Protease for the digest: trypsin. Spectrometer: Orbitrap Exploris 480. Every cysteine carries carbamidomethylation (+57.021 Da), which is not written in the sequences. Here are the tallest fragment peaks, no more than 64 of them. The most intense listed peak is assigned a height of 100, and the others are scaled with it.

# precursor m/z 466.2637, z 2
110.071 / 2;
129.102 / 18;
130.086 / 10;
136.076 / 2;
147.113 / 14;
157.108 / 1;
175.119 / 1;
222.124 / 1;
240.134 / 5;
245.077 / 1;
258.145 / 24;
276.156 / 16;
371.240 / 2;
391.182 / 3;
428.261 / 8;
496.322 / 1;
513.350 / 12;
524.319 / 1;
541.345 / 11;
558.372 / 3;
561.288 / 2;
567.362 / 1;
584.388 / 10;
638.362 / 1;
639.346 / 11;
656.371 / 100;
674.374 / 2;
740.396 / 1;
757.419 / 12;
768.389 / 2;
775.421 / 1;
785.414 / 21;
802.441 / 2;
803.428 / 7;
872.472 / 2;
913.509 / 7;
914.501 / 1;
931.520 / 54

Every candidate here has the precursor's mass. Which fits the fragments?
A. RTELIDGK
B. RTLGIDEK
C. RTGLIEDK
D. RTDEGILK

RTLGIDEK, option B.

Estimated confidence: 99%
Peak annotations: y1-H2O 129.10 | y1-NH3 130.09 | y1 147.11 | int DE 245.08 | y2-H2O 258.15 | y2 276.16 | b3 371.24 | y3 391.18 | b4 428.26 | a5 513.35 | b5-NH3 524.32 | b5 541.35 | y5 561.29 | b6-H2O 638.36 | b6-NH3 639.35 | b6 656.37 | y6 674.37 | a7 757.42 | b7-NH3 768.39 | y7 775.42 | b7 785.41 | p 931.52